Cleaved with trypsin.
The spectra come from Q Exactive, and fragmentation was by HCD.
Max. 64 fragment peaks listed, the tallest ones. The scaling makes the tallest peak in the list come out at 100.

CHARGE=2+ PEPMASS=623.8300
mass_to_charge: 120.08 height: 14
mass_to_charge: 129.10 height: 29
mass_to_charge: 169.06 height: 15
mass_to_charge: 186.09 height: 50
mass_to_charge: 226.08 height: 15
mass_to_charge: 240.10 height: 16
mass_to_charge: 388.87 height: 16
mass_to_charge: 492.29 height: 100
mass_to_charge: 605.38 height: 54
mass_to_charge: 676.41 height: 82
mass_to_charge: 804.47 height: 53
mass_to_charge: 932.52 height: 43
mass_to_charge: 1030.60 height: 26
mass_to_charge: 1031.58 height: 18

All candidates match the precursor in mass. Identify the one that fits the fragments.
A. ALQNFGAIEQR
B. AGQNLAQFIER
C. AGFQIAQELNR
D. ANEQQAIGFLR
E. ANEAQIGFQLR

D = ANEQQAIGFLR.

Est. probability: 0.99
Fragment annotation:
m/z 492.29: y4
m/z 605.38: y5
m/z 676.41: y6
m/z 804.47: y7
m/z 932.52: y8
m/z 186.09: b2
m/z 169.06: b2-NH3
m/z 120.08: F immonium